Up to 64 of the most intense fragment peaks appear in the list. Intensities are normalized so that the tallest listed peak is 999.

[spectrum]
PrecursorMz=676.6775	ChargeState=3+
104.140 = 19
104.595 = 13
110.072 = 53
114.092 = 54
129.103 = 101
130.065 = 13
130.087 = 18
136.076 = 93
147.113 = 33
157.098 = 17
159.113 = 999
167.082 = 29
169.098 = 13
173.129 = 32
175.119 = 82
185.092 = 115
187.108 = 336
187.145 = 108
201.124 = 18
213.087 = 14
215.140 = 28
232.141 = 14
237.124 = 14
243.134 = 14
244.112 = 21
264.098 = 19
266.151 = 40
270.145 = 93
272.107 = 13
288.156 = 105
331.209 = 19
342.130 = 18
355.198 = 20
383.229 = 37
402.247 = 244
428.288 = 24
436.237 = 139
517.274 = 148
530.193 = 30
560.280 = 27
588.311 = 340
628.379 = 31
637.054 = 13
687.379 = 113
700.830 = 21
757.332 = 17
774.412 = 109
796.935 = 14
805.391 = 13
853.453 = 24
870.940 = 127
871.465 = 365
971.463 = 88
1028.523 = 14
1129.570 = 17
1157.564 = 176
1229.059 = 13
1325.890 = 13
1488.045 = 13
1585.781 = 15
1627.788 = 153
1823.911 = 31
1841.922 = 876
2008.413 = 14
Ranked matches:
1. SVTLARPC[+71.0371]EEPSVADAVGR (confidence 0.70)
2. another sequence or form (confidence 0.30)
Neutral mass: 2027.011 Da
Ions assigned:
a2: 159.113
y17: 1841.922
y9: 871.465
y6: 588.311
b2: 187.108
y4: 402.247
b10: 1157.564
y15: 1627.788
y5: 517.274
y9^2+: 436.237
y16^2+: 870.940
int PS: 185.092
y7: 687.379
y8: 774.412
int TL-CO: 187.145
b3: 288.156
int VG-CO: 129.103
b3-H2O: 270.145
y1: 175.119
b4-H2O: 383.229
int VT-CO: 173.129
b6: 628.379
y17-H2O: 1823.911
int PC[+71.0371]EE: 530.193
int PS-H2O: 167.082
int TL: 215.140
y9-H2O: 853.453
y13^2+: 700.830
int PC[+71.0371]-CO: 244.112
int PSVA: 355.198
y3: 331.209
int VT: 201.124
a10: 1129.570
int VG: 157.098
y2: 232.141
b9: 1028.523
b2-H2O: 169.098
int PC[+71.0371]: 272.107

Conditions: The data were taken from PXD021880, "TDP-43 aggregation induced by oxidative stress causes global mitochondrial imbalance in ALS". Sample origin: Mus musculus. The peptides come from proteins digested with trypsin. MS used: Q Exactive HF. Fragment m/z values are singly charged equivalents where a charge could be assigned, and as recorded otherwise.